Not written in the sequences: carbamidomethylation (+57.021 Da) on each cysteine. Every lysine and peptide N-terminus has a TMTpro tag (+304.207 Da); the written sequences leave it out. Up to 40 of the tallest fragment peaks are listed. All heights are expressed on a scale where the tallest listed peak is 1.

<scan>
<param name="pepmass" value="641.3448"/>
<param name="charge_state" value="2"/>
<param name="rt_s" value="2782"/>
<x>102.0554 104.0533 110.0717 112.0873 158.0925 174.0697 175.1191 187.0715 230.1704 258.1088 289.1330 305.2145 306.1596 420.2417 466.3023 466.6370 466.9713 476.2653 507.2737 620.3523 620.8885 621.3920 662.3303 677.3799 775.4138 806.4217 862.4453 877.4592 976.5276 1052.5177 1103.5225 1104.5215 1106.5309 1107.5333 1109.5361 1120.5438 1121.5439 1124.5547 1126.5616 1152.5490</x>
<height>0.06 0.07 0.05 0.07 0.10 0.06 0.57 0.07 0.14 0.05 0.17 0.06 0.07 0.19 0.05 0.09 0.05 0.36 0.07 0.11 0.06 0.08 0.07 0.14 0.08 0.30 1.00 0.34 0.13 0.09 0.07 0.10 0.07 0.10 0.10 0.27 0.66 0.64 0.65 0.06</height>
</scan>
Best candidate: DSLGEAVMR
Estimated probability: 99%
Mods: only the fixed ones
Matched intensity: 55%
Cleavages seen: 8 of 8
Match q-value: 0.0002
Neutral mass: 1280.675 Da
Stretches of unproven order: none
Fragment matches:
175.1191 y1
306.1596 y2
476.2653 y4
662.3303 y6
775.4138 y7
862.4453 y8
420.2417 b1
507.2737 b2
620.3523 b3
677.3799 b4
806.4217 b5
877.4592 b6
976.5276 b7
158.0925 y1-17
289.1330 y2-17
187.0715 int. GE
258.1088 int. GEA
102.0554 imm. E
104.0533 imm. M
112.0873 imm. R-17
305.2145 cleaved tag

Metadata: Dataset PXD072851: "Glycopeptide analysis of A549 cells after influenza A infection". The sample: organism: Homo sapiens; influenza A virus; strain: A549; material: cells; fraction: F14. The proteins were cleaved with trypsin. These are HCD spectra.